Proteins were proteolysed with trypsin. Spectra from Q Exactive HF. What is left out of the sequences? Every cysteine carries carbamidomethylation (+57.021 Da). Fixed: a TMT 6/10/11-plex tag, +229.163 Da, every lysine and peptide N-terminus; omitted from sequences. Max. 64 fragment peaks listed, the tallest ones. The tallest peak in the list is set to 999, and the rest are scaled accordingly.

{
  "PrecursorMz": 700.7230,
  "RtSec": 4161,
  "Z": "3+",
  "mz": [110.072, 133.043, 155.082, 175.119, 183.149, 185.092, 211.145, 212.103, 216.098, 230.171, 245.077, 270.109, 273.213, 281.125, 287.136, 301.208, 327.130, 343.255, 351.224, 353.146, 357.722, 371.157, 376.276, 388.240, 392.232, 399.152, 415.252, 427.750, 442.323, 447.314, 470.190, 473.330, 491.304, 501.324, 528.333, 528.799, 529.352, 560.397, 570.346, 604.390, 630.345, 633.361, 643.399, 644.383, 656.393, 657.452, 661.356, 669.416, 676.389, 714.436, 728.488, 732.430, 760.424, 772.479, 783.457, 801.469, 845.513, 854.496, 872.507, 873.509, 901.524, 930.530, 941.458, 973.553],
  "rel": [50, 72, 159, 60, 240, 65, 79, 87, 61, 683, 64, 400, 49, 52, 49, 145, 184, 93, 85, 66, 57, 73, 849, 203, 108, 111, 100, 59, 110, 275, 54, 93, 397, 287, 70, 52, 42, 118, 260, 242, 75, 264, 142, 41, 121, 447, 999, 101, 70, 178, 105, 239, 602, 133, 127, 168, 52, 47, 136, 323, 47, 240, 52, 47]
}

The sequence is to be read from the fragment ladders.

Charge 3+ and m/z 700.7230 put the neutral mass of the precursor at 2099.147 Da.

Beginning at water plus a proton (19.018), read the y ions from the C-terminus:
y1 376.276: +357.258 = K(+229.16)
y2 491.304: +115.028 = D
y3 604.390: +113.086 = L/I
y5 772.479: +168.089 = possibly A + P (order not shown)
y6 901.524: +129.045 = E
Step from the final y ion to the whole peptide (MH+): 1198.63 = a stretch of undetermined residues

From a start of one proton (1.007), the b ions read from the N-terminal end:
b1 301.208: +300.201 = A with the terminal +229.16
b2 388.240: +87.032 = S
b3 501.324: +113.084 = L/I
b4 661.356: +160.032 = C(+57.02)
b5 760.424: +99.068 = V
b6 873.509: +113.085 = L/I
b7 930.530: +57.021 = G

Joining the ladders at b 930.530 and y 901.524: 269.11 = a stretch of undetermined residues

That gives ASLCVLG<269.11>E<168.089>LDK; these steps do not settle the rest. L = Leu or Ile.

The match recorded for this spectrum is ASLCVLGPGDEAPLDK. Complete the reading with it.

PGD weighs 269.101, for the gap of 269.11.
AP weighs 168.090, for the gap of 168.089.
Calculated mass 2099.134 Da; observed 2099.147 Da.

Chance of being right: 0.99
Ion assignments: {"133.043": "imm. C(cam)", "155.082": "internal GP", "183.149": "internal PL-CO", "211.145": "internal PL", "212.103": "internal GPG", "230.171": "tag ion", "245.077": "internal DE", "270.109": "internal PGD", "273.213": "a1", "301.208": "b1", "327.130": "internal GPGD", "351.224": "y4++", "376.276": "y1", "388.240": "b2", "399.152": "internal PGDE", "470.190": "internal PGDEA", "473.330": "a3", "491.304": "y2", "501.324": "b3", "604.390": "y3", "633.361": "a4", "661.356": "b4", "732.430": "a5", "760.424": "b5", "772.479": "y5", "845.513": "a6", "873.509": "b6", "901.524": "y6", "930.530": "b7"}